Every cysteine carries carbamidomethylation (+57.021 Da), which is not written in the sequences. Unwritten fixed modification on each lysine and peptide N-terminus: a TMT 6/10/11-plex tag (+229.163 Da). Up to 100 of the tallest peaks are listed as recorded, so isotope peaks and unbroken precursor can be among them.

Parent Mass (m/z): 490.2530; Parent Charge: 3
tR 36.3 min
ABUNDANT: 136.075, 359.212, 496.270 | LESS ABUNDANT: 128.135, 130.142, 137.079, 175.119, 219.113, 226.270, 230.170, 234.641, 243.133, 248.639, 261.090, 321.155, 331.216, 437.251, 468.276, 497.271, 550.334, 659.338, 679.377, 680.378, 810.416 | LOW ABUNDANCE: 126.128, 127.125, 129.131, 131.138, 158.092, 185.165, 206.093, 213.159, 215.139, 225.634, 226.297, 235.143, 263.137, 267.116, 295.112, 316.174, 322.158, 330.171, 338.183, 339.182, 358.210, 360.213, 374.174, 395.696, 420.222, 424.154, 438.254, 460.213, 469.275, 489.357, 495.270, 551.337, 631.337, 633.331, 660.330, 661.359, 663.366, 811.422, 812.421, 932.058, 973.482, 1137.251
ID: EHYMELVYR
Estimated probability: 99%
Chemical formula: C64[13C]4H102N15[15N]O18S
Monoisotopic mass: 1467.7383 Da
Explained intensity: 89%
Cleavages seen: 8 of 8
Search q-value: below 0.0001
From protein: DNA-directed RNA polymerase I subunit RPA1 (POLR1A, O95602)
Location: 651-659
Species: Homo sapiens
Labelled peaks:
* 175.119 = y1
* 338.183 = y2
* 437.251 = y3
* 550.334 = y4
* 679.377 = y5
* 810.416 = y6
* 973.482 = y7
* 359.212 = b1
* 496.270 = b2
* 248.639 = b2^2
* 659.338 = b3
* 330.171 = b3^2
* 395.696 = b4^2
* 460.213 = b5^2
* 158.092 = y1-NH3
* 321.155 = y2-NH3
* 420.222 = y3-NH3
* 661.359 = y5-H2O
* 331.216 = a1
* 468.276 = a2
* 631.337 = a3
* 185.165 = internal-LV-CO
* 213.159 = internal-LV
* 215.139 = internal-EL-CO
* 235.143 = internal-VY-CO
* 243.133 = internal-EL
* 261.090 = internal-ME
* 263.137 = internal-VY
* 267.116 = internal-YM-CO
* 295.112 = internal-YM
* 374.174 = internal-MEL
* 424.154 = internal-YME
* 136.075 = immonium Y
* 230.170 = tag ion
* 126.128 = reporter
* 127.125 = reporter
* 128.135 = reporter
* 129.131 = reporter
* 130.142 = reporter
* 131.138 = reporter
* 137.079 = immonium Y iso1
* 322.158 = y2-NH3 iso1
* 360.213 = b1 iso1
* 438.254 = y3 iso1
* 469.275 = a2 iso1
* 497.271 = b2 iso1
* 551.337 = y4 iso1
* 680.378 = y5 iso1
* 811.422 = y6 iso1
* 812.421 = y6 iso2

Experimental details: The sample derives from Homo sapiens. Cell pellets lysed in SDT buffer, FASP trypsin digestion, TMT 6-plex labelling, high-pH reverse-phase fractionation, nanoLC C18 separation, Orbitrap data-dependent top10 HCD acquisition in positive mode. Experimental condition: strain: SaOS-2; material: osteosarcoma cells; tmt mix: MST4 overexpression and empty vector control, three replicates each. The digest was prepared with trypsin. Fragmentation was carried out by HCD, with Orbitrap Fusion as the instrument.